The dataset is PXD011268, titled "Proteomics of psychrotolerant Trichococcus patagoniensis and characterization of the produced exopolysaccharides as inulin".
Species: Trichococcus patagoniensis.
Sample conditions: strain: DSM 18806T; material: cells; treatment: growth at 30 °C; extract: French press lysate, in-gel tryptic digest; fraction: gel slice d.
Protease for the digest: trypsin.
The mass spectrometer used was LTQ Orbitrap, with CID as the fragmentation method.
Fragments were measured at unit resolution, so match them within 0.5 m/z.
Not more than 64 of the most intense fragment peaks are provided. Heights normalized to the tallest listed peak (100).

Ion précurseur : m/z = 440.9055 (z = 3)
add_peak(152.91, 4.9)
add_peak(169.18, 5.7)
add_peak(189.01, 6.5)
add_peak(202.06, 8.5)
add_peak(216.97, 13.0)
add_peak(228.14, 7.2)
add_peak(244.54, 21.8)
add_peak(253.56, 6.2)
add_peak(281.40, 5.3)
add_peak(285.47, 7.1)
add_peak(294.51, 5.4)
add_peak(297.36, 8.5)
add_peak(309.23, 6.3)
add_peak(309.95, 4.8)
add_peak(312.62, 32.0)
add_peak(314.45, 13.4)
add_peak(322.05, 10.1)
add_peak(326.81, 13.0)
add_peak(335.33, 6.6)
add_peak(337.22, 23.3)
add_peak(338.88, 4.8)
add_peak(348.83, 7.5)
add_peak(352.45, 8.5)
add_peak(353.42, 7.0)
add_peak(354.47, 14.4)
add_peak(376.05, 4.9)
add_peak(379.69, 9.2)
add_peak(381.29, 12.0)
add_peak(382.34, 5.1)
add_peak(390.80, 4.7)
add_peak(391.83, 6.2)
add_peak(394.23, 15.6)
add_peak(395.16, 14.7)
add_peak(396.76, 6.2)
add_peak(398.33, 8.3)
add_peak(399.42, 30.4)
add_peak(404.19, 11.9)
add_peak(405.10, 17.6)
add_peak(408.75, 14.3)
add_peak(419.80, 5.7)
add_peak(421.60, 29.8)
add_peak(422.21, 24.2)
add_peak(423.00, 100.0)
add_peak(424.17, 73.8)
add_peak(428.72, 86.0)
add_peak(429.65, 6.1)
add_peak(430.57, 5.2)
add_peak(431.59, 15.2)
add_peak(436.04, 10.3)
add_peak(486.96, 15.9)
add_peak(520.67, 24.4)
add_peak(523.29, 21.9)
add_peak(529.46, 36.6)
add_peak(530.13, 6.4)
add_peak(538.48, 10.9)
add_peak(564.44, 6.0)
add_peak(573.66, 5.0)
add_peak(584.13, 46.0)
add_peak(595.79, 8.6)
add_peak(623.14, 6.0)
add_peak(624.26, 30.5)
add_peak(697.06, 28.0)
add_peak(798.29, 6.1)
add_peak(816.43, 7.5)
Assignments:
216.97 a2
312.62 y5++
322.05 y2
399.42 b7++
408.75 y7-H2O++
436.04 y3
486.96 b4
523.29 y4
573.66 b10++
584.13 b5
624.26 y5
697.06 b6
798.29 b7
Assignment: IMELPITSNFR
Confidence in the match: 99%
Close rivals: none
Modifications: none; Elemental formula: C59H97N15O17S; Theoretical neutral mass: 1319.6908 Da; Precursor error: +3.0 ppm; Cleavages seen: 7 of 10; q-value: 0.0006; Organism: Trichococcus patagoniensis; Stretches of unproven order: I1-L4